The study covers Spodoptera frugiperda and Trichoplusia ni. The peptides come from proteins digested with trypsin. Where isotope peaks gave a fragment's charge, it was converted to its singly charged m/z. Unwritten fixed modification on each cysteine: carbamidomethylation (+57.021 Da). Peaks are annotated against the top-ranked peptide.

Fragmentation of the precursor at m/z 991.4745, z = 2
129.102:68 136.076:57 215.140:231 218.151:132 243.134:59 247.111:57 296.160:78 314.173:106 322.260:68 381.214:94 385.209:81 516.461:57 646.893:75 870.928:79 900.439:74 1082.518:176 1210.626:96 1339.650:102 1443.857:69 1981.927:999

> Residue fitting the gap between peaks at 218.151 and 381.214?
For a gap of 163.063, the match is tyrosine (Y), with residue mass 163.063.

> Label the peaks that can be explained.
y2 +AK 218.151, y3 +Y 381.214, y9 1082.518, y10 +K 1210.626, y11 +E 1339.650, b2 +EL 243.134, b3 +A 314.173, b4 +A 385.209, b8 900.439, y1-H2O 129.102, b3-H2O 296.160, a2 215.140, Y immonium 136.076

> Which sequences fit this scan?
ELAAEEEKLEAQMEYAK - 99%